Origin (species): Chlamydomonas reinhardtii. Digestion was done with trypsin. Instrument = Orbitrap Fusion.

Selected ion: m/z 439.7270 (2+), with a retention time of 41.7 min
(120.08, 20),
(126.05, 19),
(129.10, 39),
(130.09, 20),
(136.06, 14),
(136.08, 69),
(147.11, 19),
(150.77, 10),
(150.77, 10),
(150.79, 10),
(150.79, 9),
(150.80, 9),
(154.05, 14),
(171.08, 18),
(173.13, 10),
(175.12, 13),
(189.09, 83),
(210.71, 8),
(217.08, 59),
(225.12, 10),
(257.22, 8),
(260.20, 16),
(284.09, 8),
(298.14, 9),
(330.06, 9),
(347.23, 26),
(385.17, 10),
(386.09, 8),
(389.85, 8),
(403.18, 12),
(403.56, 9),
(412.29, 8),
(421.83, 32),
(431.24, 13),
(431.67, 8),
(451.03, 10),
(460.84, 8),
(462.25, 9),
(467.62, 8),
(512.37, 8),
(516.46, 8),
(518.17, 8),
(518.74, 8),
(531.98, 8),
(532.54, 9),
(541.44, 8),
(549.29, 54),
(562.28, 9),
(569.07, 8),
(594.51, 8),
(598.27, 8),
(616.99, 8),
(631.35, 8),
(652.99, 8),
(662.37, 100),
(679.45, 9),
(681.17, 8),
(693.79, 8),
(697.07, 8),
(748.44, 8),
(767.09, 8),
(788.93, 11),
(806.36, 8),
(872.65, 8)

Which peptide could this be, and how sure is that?
1. SELSDSLK, near certain

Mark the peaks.
y1-H2O 129.10
y1-NH3 130.09
y1 147.11
a2 189.09
b2 217.08
y2 260.20
y3 347.23
int LSDS 403.18
y4 462.25
y5 549.29
y6 662.37

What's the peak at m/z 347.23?
Peak at m/z 347.23, assigned y3: the last 3 residues (SLK), charge 1+.

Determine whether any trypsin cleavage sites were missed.
Zero.

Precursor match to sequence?
By calculation the m/z is 439.7269, which means an error of +0.2 ppm.

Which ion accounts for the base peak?
Ion: y6. m/z: 662.37. Corresponds to the last 6 residues (LSDSLK), charge 1+.